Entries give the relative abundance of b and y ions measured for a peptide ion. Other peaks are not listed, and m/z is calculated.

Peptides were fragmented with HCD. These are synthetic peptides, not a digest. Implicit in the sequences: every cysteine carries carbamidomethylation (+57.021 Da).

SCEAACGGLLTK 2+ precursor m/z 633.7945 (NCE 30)
Mz 147.113 Int 19 "y1"
Mz 248.070 Int 91 "b2"
Mz 248.160 Int 23 "y2"
Mz 361.245 Int 18 "y3"
Mz 377.113 Int 40 "b3"
Mz 448.150 Int 20 "b4"
Mz 474.329 Int 4 "y4"
Mz 519.187 Int 4 "b5"
Mz 531.350 Int 6 "y5"
Mz 588.372 Int 36 "y6"
Mz 590.278 Int 11 "y11++"
Mz 748.402 Int 57 "y7"
Mz 819.439 Int 80 "y8"
Mz 890.476 Int 91 "y9"
Mz 1019.519 Int 100 "y10"

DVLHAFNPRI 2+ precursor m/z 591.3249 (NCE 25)
Mz 132.102 Int 15 "y1"
Mz 215.103 Int 20 "b2"
Mz 328.187 Int 4 "b3"
Mz 385.256 Int 11 "y3"
Mz 427.735 Int 100 "y7++"
Mz 465.246 Int 31 "b4"
Mz 484.277 Int 60 "y8++"
Mz 499.299 Int 9 "y4"
Mz 525.778 Int 11 "b9++"
Mz 533.811 Int 15 "y9++"
Mz 536.283 Int 20 "b5"
Mz 646.367 Int 34 "y5"
Mz 683.351 Int 6 "b6"
Mz 717.404 Int 66 "y6"
Mz 797.394 Int 7 "b7"
Mz 854.463 Int 35 "y7"
Mz 967.547 Int 8 "y8"
Mz 1050.548 Int 5 "b9"

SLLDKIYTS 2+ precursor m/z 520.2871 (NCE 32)
Mz 106.050 Int 34 "y1"
Mz 201.123 Int 100 "b2"
Mz 207.098 Int 19 "y2"
Mz 314.207 Int 20 "b3"
Mz 370.161 Int 4 "y3"
Mz 420.229 Int 6 "y7++"
Mz 429.234 Int 15 "b4"
Mz 557.329 Int 9 "b5"
Mz 670.413 Int 5 "b6"
Mz 726.367 Int 77 "y6"
Mz 833.477 Int 20 "b7"
Mz 839.451 Int 45 "y7"
Mz 934.524 Int 6 "b8"

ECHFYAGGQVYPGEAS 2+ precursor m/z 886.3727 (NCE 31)
Mz 106.050 Int 2 "y1"
Mz 177.087 Int 3 "y2"
Mz 306.130 Int 1 "y3"
Mz 363.151 Int 2 "y4"
Mz 427.139 Int 12 "b3"
Mz 460.204 Int 100 "y5"
Mz 525.709 Int 8 "b9++"
Mz 574.208 Int 14 "b4"
Mz 623.267 Int 16 "y6"
Mz 737.271 Int 13 "b5"
Mz 808.308 Int 14 "b6"
Mz 865.330 Int 5 "b7"
Mz 922.351 Int 5 "b8"
Mz 1050.410 Int 23 "b9"
Mz 1149.478 Int 28 "b10"
Mz 1312.542 Int 26 "b11"

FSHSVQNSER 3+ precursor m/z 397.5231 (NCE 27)
Mz 175.119 Int 22 "y1"
Mz 196.100 Int 2 "y3++"
Mz 230.103 Int 2 "b4++"
Mz 235.108 Int 2 "b2"
Mz 279.637 Int 5 "b5++"
Mz 304.162 Int 17 "y2"
Mz 317.151 Int 1 "y5++"
Mz 343.666 Int 4 "b6++"
Mz 372.167 Int 10 "b3"
Mz 391.194 Int 50 "y3"
Mz 459.199 Int 17 "b4"
Mz 478.731 Int 3 "y8++"
Mz 505.237 Int 100 "y4"
Mz 522.247 Int 14 "y9++"
Mz 558.267 Int 12 "b5"
Mz 633.295 Int 12 "y5"
Mz 686.326 Int 7 "b6"
Mz 732.363 Int 2 "y6"
Mz 800.369 Int 1 "b7"
Mz 819.396 Int 7 "y7"

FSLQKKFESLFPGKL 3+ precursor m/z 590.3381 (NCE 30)
Mz 132.102 Int 15 "y1"
Mz 207.639 Int 2 "y4++"
Mz 235.108 Int 37 "b2"
Mz 260.197 Int 22 "y2"
Mz 281.173 Int 7 "y5++"
Mz 317.218 Int 11 "y3"
Mz 348.192 Int 4 "b3"
Mz 366.724 Int 2 "b6++"
Mz 414.271 Int 100 "y4"
Mz 440.258 Int 11 "b7++"
Mz 476.250 Int 9 "b4"
Mz 504.779 Int 15 "b8++"
Mz 548.295 Int 4 "b9++"
Mz 561.340 Int 43 "y5"
Mz 583.334 Int 4 "y10++"
Mz 604.345 Int 4 "b5"
Mz 604.837 Int 17 "b10++"
Mz 647.382 Int 15 "y11++"
Mz 674.424 Int 7 "y6"
Mz 678.372 Int 28 "b11++"
Mz 711.411 Int 15 "y12++"
Mz 726.898 Int 7 "b12++"
Mz 732.440 Int 7 "b6"
Mz 755.409 Int 26 "b13++"
Mz 761.456 Int 15 "y7"
Mz 767.953 Int 28 "y13++"
Mz 811.469 Int 26 "y14++"
Mz 819.456 Int 9 "b14++"
Mz 879.509 Int 4 "b7"
Mz 890.498 Int 4 "y8"
Mz 1008.551 Int 11 "b8"
Mz 1037.567 Int 4 "y9"
Mz 1165.662 Int 2 "y10"
Mz 1208.667 Int 9 "b10"
Mz 1355.736 Int 9 "b11"

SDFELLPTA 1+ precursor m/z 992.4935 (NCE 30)
Mz 191.103 Int 13 "y2"
Mz 203.066 Int 8 "b2"
Mz 288.155 Int 91 "y3"
Mz 350.135 Int 34 "b3"
Mz 401.239 Int 18 "y4"
Mz 479.177 Int 100 "b4"
Mz 592.261 Int 83 "b5"
Mz 705.345 Int 12 "b6"

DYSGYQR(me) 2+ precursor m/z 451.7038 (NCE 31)
Mz 189.135 Int 14 "y1"
Mz 279.098 Int 10 "b2"
Mz 317.193 Int 8 "y2"
Mz 366.130 Int 1 "b3"
Mz 480.257 Int 8 "y3"
Mz 537.278 Int 32 "y4"
Mz 624.310 Int 100 "y5"

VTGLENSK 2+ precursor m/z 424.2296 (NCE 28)
Mz 147.113 Int 10 "y1"
Mz 201.123 Int 30 "b2"
Mz 234.145 Int 2 "y2"
Mz 258.145 Int 2 "b3"
Mz 348.188 Int 7 "y3"
Mz 374.695 Int 9 "y7++"
Mz 477.230 Int 10 "y4"
Mz 590.314 Int 8 "y5"
Mz 647.336 Int 100 "y6"
Mz 748.384 Int 57 "y7"

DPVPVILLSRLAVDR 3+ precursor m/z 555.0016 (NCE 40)
Mz 175.119 Int 30 "y1"
Mz 213.087 Int 33 "b2"
Mz 290.146 Int 1 "y2"
Mz 312.155 Int 10 "b3"
Mz 408.738 Int 1 "y7++"
Mz 460.251 Int 2 "y4"
Mz 465.280 Int 3 "y8++"
Mz 521.822 Int 7 "y9++"
Mz 573.336 Int 2 "y5"
Mz 578.364 Int 19 "y10++"
Mz 627.898 Int 11 "y11++"
Mz 676.425 Int 100 "y12++"
Mz 725.959 Int 6 "y13++"

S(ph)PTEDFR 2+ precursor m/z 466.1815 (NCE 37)
Mz 175.119 Int 17 "y1"
Mz 265.058 Int 1 "b2"
Mz 322.187 Int 100 "y2"
Mz 382.682 Int 2 "y6++"
Mz 437.214 Int 22 "y3"
Mz 566.257 Int 18 "y4"
Mz 667.305 Int 10 "y5"
Mz 764.357 Int 2 "y6"